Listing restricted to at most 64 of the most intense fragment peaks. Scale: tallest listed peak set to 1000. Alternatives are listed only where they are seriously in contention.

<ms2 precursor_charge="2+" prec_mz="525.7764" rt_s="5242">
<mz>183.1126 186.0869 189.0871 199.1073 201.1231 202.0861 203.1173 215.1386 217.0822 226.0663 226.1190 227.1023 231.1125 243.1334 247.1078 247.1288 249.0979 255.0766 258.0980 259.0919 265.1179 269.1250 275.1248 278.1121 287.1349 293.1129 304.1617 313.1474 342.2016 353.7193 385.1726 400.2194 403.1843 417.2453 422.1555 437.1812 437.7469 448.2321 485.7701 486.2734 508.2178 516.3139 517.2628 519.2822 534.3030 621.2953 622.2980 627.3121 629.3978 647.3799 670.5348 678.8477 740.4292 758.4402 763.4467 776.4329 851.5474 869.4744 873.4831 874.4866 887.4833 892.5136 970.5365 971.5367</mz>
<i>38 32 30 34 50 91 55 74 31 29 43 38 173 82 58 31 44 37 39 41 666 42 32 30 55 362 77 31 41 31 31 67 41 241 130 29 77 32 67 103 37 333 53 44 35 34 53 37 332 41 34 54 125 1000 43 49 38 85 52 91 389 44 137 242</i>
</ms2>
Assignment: YEELVLER
How sure: 99%
PTMs: none
Molecular formula: C47H75N11O16
Mass error: -1.0 ppm
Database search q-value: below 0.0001
Protein match: Phosphoheptose isomerase (gmhA, Q8KAW3)
Organism: Chlorobaculum tepidum
Order not shown by the fragments: E7-R8
What each peak is: 304.1617 = y2, 417.2453 = y3, 516.3139 = y4, 629.3978 = y5, 758.4402 = y6, 887.4833 = y7, 293.1129 = b2, 422.1555 = b3, 287.1349 = y2-NH3, 400.2194 = y3-NH3, 740.4292 = y6-H2O, 869.4744 = y7-H2O, 265.1179 = a2, 517.2628 = precursor-NH3++, 243.1334 = int(EL), 259.0919 = int(EE), 342.2016 = int(ELV)
Likely also present: TVQHHPPEIYRVP/3 at m/z 524.95, with 201.1231 = b2, 215.1386 = y2, 534.3030 = y4, 776.4329 = y6, 873.4831 = y7, 970.5365 = y8

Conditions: Species: Chlorobaculum tepidum TLS. The sample: material: whole cell lysate; time: 40 hours post incubation. Proteolysis: trypsin. Fragmentation: HCD.